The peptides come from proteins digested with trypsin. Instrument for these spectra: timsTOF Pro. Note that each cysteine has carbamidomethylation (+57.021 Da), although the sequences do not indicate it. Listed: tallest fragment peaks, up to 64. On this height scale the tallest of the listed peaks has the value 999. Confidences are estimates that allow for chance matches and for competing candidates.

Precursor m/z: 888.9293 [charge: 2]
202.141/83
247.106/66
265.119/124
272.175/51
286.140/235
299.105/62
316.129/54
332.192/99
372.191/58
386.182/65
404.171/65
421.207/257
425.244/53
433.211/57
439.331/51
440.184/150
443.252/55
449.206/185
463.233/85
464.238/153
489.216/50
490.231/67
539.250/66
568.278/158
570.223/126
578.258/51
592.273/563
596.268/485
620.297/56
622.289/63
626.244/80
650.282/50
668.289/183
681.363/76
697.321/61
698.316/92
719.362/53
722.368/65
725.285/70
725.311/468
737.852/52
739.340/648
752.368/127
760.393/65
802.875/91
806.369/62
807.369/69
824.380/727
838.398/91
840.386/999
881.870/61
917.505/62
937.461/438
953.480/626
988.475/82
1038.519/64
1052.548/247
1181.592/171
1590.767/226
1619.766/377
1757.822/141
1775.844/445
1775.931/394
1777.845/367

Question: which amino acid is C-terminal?
Lysine, symbol K.

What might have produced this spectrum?
GVEYFEVITFEMGQK, 99%

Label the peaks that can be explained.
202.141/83 unassigned
247.106/66 unassigned
265.119/124 unassigned
272.175/51 unassigned
286.140/235 b3
299.105/62 unassigned
316.129/54 unassigned
332.192/99 y3
372.191/58 unassigned
386.182/65 unassigned
404.171/65 unassigned
421.207/257 a4
425.244/53 unassigned
433.211/57 unassigned
439.331/51 unassigned
440.184/150 internal EYF
443.252/55 internal EVIT
449.206/185 b4
463.233/85 y4
464.238/153 unassigned
489.216/50 unassigned
490.231/67 unassigned
539.250/66 internal VEYF
568.278/158 a5
570.223/126 unassigned
578.258/51 b5-H2O
592.273/563 y5
596.268/485 b5
620.297/56 unassigned
622.289/63 unassigned
626.244/80 unassigned
650.282/50 unassigned
668.289/183 unassigned
681.363/76 unassigned
697.321/61 a6
698.316/92 unassigned
719.362/53 unassigned
722.368/65 unassigned
725.285/70 unassigned
725.311/468 b6
737.852/52 y12-NH3(2+)
739.340/648 y6
752.368/127 unassigned
760.393/65 unassigned
802.875/91 unassigned
806.369/62 b7-H2O
807.369/69 unassigned
824.380/727 b7
838.398/91 unassigned
840.386/999 y7
881.870/61 unassigned
917.505/62 unassigned
937.461/438 b8
953.480/626 y8
988.475/82 unassigned
1038.519/64 b9
1052.548/247 y9
1181.592/171 y10
1590.767/226 unassigned
1619.766/377 unassigned
1757.822/141 unassigned
1775.844/445 unassigned
1775.931/394 unassigned
1777.845/367 unassigned

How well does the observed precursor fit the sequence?
The m/z should be 888.9293 in theory, so the error is 0.0 ppm.

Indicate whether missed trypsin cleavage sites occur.
The peptide contains none.

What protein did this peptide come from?
V-type proton ATPase catalytic subunit A (VMA1, P17255), residues 381 to 395.

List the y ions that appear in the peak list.
y3, y4, y5, y6, y7, y8, y9 and y10.